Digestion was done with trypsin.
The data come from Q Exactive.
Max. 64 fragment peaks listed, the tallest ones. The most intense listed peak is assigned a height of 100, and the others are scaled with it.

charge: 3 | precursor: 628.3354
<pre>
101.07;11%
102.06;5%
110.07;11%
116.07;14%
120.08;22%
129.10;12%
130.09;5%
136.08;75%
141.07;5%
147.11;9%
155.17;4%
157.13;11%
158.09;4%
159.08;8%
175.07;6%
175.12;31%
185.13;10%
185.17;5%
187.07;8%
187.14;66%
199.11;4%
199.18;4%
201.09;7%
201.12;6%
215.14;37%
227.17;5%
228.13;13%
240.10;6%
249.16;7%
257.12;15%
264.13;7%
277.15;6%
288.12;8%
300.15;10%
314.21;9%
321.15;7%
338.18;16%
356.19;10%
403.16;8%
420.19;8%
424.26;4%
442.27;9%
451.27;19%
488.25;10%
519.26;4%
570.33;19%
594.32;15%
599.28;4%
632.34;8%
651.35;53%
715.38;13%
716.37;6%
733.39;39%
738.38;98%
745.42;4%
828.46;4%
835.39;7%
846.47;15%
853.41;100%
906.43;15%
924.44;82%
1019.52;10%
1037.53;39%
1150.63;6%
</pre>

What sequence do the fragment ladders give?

With m/z 628.3354 and charge 3+, the precursor has a neutral mass of 1881.984 Da.

y ladder, read from the C-terminal end, beginning with water plus a proton (19.018):
y1 175.12: +156.10 = R
y2 338.18: +163.06 = Y
y3 451.27: +113.09 = L/I
y4 594.32: +143.05 = E(+14.02)
y5 651.35: +57.03 = G
y6 738.38: +87.03 = S
y7 853.41: +115.03 = D
y8 924.44: +71.03 = A
y9 1037.53: +113.09 = L/I
Step from the final y ion to the whole peptide (MH+): 845.46 = an unread stretch

b-ion ladder, read starting at the N-terminus, from a single proton (1.007):
b2 215.14: +214.13 = perhaps L/I + T (order unknown)
b3 314.21: +99.07 = V
b4 442.27: +128.06 = Q
b5 570.33: +128.06 = Q
b6 733.39: +163.06 = Y
b7 846.47: +113.08 = L/I

These singly charged ions give only part of the sequence: (214.13 Da)VQQYLLADSGE(+14.02)LYR. Read L as L or I.

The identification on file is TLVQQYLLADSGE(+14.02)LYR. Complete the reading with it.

214.13 = TL (calculated 214.132)
Peptide mass: 1881.984 Da (calculated).

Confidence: 0.90
Ion assignments: 175.12 = y1, 338.18 = y2, 451.27 = y3, 594.32 = y4, 651.35 = y5, 738.38 = y6, 853.41 = y7, 924.44 = y8, 1037.53 = y9, 519.26 = y9++, 215.14 = b2, 314.21 = b3, 442.27 = b4, 570.33 = b5, 733.39 = b6, 846.47 = b7, 158.09 = y1-NH3, 321.15 = y2-NH3, 835.39 = y7-H2O, 906.43 = y8-H2O, 1019.52 = y9-H2O, 424.26 = b4-H2O, 715.38 = b6-H2O, 716.37 = b6-NH3, 828.46 = b7-H2O, 187.14 = a2, 157.13 = int(LA-CO), 159.08 = int(AD-CO), 185.13 = int(LA), 187.07 = int(AD), 199.18 = int(LL-CO), 201.09 = int(GE(+14.02)), 227.17 = int(LL), 228.13 = int(VQ), 249.16 = int(YL-CO), 257.12 = int(QQ), 277.15 = int(YL), 288.12 = int(SGE(+14.02)), 300.15 = int(LAD), 356.19 = int(VQQ), 420.19 = int(QQY), 101.07 = Q immonium, 136.08 = Y immonium